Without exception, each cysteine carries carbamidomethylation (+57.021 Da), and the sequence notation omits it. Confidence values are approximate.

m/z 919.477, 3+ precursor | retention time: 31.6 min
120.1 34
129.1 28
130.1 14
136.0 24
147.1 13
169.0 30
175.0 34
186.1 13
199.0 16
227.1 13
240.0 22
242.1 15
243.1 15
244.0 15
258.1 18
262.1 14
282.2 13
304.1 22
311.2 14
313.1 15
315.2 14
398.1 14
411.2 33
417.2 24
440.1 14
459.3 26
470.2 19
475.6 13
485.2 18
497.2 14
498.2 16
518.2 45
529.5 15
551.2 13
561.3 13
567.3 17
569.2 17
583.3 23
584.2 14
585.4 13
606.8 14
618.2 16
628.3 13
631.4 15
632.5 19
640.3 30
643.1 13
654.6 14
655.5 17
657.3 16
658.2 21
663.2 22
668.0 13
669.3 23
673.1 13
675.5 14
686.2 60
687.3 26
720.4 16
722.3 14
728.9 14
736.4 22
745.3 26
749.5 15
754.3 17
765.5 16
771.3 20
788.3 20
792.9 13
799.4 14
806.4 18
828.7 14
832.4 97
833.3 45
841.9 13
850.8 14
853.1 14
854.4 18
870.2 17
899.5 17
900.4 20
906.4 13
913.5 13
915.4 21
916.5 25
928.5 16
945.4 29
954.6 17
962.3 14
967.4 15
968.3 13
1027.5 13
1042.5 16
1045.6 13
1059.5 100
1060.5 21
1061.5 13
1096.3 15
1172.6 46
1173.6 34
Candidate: SNKENIPALESAAMQLNLSNLTLER (99%)
Chemical formula: C116H198N34O41S; Matched intensity: 37%; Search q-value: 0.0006; Protein: Activated Cdc42 kinase Ack (Ack, Q9VZI2); Taxon: Drosophila melanogaster; Residues whose order the peaks leave open: S1-I6, P7-A8, E10-A13
Fragment assignments:
- 175.0: y1
- 304.1: y2
- 313.1: b3-NH3
- 417.2: y3
- 518.2: y4
- 631.4: y5
- 663.2: b13^2
- 669.3: b6-NH3
- 686.2: b6
- 687.3: b6 iso1
- 728.9: b14^2
- 745.3: y6
- 792.9: b15^2
- 832.4: y7
- 833.3: y7 iso1
- 854.4: b8
- 906.4: b17^2
- 945.4: y8
- 967.4: b9
- 1059.5: y9
- 1060.5: y9 iso1
- 1172.6: y10
- 1173.6: y10 iso1

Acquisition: Species listed for the study: Drosophila melanogaster and Homo sapiens. Conditions of this sample: strain: S2. Proteins were subjected to digestion with trypsin. The mass spectrometer used for acquisition was Orbitrap Fusion. MS2 resolution: low (0.5 m/z tolerance).